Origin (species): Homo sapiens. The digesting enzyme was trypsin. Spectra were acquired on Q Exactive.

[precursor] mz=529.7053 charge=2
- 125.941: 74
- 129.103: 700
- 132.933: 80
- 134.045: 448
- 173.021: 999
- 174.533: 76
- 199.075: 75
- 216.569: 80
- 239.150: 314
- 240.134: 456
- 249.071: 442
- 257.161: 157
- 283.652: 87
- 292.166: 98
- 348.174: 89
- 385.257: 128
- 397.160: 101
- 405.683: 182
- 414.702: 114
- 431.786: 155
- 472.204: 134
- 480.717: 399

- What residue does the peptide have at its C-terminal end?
  D (aspartate).

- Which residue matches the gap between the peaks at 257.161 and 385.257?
  The match is lysine (K): gap 128.096, residue mass 128.095.

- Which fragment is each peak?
  134.045 (y1), 249.071 (y2), 257.161 (b2), 385.257 (b3), 239.150 (b2-H2O), 240.134 (b2-NH3), 292.166 (b5-H3PO4(2+)), 397.160 (b6-NH3(2+)), 480.717 (precursor-H3PO4(2+))

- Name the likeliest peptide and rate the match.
  - KQKT[Phospho]DEDD | 99%

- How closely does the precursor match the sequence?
  By calculation the m/z is 529.7055, which means an error of -0.4 ppm.